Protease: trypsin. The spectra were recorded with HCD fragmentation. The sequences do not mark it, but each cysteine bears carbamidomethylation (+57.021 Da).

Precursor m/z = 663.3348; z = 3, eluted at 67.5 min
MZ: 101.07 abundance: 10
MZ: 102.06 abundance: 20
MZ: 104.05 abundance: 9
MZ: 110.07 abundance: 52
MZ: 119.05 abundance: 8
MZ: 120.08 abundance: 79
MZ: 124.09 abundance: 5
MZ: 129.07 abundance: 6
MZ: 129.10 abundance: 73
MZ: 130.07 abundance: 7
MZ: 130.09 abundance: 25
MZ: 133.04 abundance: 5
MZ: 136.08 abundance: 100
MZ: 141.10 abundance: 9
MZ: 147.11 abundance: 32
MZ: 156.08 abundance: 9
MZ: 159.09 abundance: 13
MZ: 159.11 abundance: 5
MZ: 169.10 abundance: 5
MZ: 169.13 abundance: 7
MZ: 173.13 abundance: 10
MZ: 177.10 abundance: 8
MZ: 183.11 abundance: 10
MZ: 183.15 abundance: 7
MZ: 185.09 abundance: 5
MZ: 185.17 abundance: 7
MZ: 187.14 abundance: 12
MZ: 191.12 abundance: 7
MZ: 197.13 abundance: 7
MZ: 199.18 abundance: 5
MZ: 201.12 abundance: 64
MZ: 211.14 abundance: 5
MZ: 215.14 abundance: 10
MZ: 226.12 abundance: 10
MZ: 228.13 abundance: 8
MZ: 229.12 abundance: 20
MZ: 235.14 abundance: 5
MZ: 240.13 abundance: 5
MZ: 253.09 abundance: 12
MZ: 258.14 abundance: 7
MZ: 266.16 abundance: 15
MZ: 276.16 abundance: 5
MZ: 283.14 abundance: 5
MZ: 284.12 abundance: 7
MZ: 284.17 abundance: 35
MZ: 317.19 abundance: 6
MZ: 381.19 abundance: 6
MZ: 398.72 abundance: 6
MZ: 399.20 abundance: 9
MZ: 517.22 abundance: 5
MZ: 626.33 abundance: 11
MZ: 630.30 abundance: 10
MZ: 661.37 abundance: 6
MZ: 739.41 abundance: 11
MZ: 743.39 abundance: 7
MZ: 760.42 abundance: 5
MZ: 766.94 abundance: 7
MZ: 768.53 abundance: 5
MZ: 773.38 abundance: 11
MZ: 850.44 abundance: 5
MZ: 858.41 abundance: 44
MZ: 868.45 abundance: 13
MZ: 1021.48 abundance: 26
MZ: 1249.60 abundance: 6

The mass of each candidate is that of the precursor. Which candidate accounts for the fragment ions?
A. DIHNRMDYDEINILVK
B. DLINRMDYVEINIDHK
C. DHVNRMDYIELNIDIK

(B)
A count of matched b and y ions gives 2 for A, 11 for B and 3 for C.

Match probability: 99%
Explained peaks: 102.06 (imm. E), 104.05 (imm. M), 110.07 (imm. H), 129.10 (y1-H2O), 130.09 (y1-NH3), 136.08 (imm. Y), 147.11 (y1), 201.12 (a2), 228.13 (int(IN)), 229.12 (b2), 253.09 (int(DH)), 266.16 (y2-H2O), 284.17 (y2), 381.19 (y3-H2O), 399.20 (y3), 517.22 (int(NRMD)), 626.33 (y5), 739.41 (y6), 743.39 (b6), 850.44 (y7-H2O), 858.41 (b7), 868.45 (y7), 1021.48 (b8), 1249.60 (b10)